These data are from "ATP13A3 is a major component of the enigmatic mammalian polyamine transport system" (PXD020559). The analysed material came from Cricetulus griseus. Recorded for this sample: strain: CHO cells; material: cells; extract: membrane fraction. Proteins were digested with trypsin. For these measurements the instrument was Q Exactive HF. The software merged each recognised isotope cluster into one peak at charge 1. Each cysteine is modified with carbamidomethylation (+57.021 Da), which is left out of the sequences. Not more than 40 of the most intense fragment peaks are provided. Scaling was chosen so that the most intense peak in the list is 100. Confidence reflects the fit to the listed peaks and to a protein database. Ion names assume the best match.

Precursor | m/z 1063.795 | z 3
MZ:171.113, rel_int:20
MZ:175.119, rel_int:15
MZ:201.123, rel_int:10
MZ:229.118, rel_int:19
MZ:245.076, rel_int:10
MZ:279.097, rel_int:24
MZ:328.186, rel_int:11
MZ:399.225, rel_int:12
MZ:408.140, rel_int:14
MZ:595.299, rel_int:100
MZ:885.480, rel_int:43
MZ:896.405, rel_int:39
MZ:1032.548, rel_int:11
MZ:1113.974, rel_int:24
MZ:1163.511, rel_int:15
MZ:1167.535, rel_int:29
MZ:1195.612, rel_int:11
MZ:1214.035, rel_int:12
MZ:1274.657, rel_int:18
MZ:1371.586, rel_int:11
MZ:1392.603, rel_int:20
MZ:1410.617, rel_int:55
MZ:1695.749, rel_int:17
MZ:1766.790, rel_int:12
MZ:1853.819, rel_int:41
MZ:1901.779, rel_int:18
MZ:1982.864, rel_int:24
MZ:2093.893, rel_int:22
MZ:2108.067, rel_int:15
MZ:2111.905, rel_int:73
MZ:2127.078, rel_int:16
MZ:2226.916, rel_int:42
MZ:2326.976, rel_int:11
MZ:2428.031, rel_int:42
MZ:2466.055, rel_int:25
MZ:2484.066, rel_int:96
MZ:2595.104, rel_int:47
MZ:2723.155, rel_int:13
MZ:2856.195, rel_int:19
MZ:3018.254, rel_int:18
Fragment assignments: 175.12 y1; 595.30 y4; 896.41 y6; 1167.54 y8; 1410.62 y10; 1695.75 y13; 1766.79 y14; 1853.82 y15; 1982.86 y16; 2111.91 y17; 2226.92 y18; 1113.97 y18^2; 1163.51 y19^2; 1214.04 y20^2; 2484.07 y21; 2856.20 y24; 171.11 b2; 1392.60 y10-H2O; 2093.89 y17-H2O; 2466.06 y21-H2O; 2723.16 y23-H2O; 201.12 int TV; 229.12 int LD; 245.08 int DE; 279.10 int YD; 408.14 int YDE
Likeliest peptide: AVYDEQGTVDEESAGLDQDRDWDAYWR - 99%
Mods: none
Chemical formula: C137H193N37O52
Matched intensity: 74%
Bond coverage: 16 of 26
Neutral mass: 3188.363 Da
Order not shown by the fragments: A1-V2, D4-Q6, G15-D17, Q18-D19, R20-D21, W22-D23, A24-W26